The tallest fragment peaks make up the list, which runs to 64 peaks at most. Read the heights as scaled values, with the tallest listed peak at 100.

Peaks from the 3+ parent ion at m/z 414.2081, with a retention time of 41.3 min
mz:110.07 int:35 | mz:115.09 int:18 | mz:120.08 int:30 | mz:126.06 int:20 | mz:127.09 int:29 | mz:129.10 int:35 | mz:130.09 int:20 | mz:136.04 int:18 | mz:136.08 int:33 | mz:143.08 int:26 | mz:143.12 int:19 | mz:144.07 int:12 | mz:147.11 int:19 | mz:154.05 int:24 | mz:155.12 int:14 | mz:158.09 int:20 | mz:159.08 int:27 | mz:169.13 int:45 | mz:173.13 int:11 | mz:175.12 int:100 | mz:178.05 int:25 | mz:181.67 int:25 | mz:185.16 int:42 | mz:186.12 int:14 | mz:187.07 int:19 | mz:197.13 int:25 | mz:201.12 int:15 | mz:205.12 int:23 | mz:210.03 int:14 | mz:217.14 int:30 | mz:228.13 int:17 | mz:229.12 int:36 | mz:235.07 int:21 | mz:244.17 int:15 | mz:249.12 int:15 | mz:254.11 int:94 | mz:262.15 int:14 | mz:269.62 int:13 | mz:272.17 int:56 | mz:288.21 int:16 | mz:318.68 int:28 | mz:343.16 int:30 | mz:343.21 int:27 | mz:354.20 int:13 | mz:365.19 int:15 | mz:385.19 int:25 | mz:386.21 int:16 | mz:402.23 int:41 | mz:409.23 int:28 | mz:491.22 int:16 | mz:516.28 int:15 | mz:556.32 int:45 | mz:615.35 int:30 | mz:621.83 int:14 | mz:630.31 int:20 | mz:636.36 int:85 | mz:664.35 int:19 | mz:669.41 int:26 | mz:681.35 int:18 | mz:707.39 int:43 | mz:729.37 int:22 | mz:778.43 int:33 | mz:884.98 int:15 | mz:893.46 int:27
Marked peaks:
- 175.12: y_1
- 272.17: y_2
- 409.23: y_3
- 205.12: y_3^2
- 636.36: y_6
- 318.68: y_6^2
- 707.39: y_7
- 354.20: y_7^2
- 778.43: y_8
- 893.46: y_9
- 235.07: b_2
- 158.09: y_1-NH3
- 228.13: int. GGL
- 365.19: int. GGLH
- 110.07: imm H
Shortlist:
1. SM(ox)IDAAGGLHPR | 0.99
Modifications: oxidation on M2
Molecular formula: C51H85N17O17S
Bond coverage: 8 of 11
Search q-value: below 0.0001
Protein match: Uncharacterized protein Rv3766 (Rv3766, O69731)
Location: 77-88
Species: Mycobacterium tuberculosis
Observed mass: 1239.602 Da

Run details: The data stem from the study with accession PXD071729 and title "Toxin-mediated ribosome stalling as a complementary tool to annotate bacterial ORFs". In terms of species, the sample is from Mycobacterium tuberculosis H37Rv. The digesting enzyme was trypsin. Run on Orbitrap Eclipse.